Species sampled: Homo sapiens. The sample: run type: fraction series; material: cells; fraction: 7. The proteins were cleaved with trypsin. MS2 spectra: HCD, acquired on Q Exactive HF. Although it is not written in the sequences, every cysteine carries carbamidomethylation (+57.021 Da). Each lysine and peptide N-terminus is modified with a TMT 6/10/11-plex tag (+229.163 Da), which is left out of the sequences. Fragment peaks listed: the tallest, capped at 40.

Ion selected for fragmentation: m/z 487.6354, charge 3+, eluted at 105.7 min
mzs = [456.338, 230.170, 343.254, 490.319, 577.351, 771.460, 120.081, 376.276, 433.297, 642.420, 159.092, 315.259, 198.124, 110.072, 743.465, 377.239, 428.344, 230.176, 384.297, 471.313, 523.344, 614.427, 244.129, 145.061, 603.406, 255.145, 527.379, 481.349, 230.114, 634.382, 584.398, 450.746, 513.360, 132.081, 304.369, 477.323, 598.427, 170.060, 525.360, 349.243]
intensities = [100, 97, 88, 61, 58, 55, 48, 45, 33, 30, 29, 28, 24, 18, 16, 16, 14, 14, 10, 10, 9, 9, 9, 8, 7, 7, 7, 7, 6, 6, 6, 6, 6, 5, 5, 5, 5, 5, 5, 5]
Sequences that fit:
  LIWEISGGK (prob. 0.99)
PTMs: only the fixed ones; Elemental formula: C63[13C]8H115N13[15N]2O17; Calculated monoisotopic mass: 1459.8804 Da; Error: +2.7 ppm; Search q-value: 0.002; Observed mass: 1459.884 Da; Order taken from the database: none
Peak labels: SG internal 145.061 | imm(W) 159.092 | tag ion 230.170 | a1 315.259 | b1 343.254 | y1 376.276 | a2 428.344 | y2 433.297 | b2 456.338 | y3 490.319 | y4 577.351 | a3 614.427 | b3 642.420 | a4 743.465 | b4 771.460